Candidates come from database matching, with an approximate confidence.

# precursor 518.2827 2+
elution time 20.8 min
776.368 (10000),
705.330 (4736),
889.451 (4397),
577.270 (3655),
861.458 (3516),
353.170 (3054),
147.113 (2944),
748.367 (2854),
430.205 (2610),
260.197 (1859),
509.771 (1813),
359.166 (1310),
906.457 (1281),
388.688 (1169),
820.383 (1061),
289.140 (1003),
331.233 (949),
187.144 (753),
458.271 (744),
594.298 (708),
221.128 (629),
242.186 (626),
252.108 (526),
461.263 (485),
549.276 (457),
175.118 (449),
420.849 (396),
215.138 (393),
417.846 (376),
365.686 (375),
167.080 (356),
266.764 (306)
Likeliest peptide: RSDAFQALK
ID confidence: confident
Modified residues: none | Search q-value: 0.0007 | Observed mass: 1034.551 Da | Residues whose order the peaks leave open: R1-D3
Peak annotations:
147.11	y1
242.19	y2-18
260.20	y2
289.14	b5(2+)
331.23	y3
353.17	b6(2+)
359.17	b3
388.69	b7(2+)
430.21	b4
509.77	prec-17(2+)
549.28	a5
577.27	b5
705.33	b6
776.37	b7
861.46	a8
889.45	b8

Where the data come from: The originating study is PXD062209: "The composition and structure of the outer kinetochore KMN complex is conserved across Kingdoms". The sample was prepared from Arabidopsis thaliana. Recorded for this sample: material: cell suspension culture; extract: GSrhino affinity purification, on-bead digest. Proteins were subjected to digestion with trypsin. Which instrument? Q Exactive.